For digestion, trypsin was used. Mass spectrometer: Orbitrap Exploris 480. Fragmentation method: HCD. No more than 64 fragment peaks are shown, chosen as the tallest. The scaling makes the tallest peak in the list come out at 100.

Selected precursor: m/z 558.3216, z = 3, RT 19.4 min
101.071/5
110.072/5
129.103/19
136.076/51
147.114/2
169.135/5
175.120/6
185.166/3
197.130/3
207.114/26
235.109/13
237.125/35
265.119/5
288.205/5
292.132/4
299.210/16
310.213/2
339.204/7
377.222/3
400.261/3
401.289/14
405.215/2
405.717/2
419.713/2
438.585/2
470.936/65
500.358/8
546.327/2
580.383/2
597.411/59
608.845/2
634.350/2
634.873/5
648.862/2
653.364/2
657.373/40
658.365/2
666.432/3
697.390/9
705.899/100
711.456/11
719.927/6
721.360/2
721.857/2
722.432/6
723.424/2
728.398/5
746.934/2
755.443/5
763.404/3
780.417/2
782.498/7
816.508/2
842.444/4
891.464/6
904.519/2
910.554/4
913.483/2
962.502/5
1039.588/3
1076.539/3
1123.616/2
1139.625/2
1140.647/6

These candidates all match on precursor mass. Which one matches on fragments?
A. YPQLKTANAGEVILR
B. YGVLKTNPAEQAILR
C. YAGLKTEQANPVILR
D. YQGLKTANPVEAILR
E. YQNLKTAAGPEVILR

C. Matching the b and y ions to the spectrum gives 5 for A, 4 for B, 21 for C, 5 for D and 6 for E.

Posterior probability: 0.99
Fragment annotation: 175.120 [y1+] | 288.205 [y2+] | 401.289 [y3+] | 500.358 [y4+] | 597.411 [y5+] | 299.210 [y5++] | 711.456 [y6+] | 782.498 [y7+] | 910.554 [y8+] | 1039.588 [y9+] | 1140.647 [y10+] | 634.873 [y11++] | 719.927 [y13++] | 755.443 [y14++] | 235.109 [b2+] | 292.132 [b3+] | 405.215 [b4+] | 763.404 [b7+] | 891.464 [b8+] | 962.502 [b9+] | 1076.539 [b10+] | 580.383 [y5-NH3+] | 1123.616 [y10-NH3+] | 746.934 [y14-NH3++] | 207.114 [a2+] | 377.222 [a4+] | 169.135 [int. PV-CO] | 197.130 [int. PV] | 310.213 [int. PVI] | 400.261 [int. GLKT] | 101.071 [Imm-Q] | 136.076 [Imm-Y]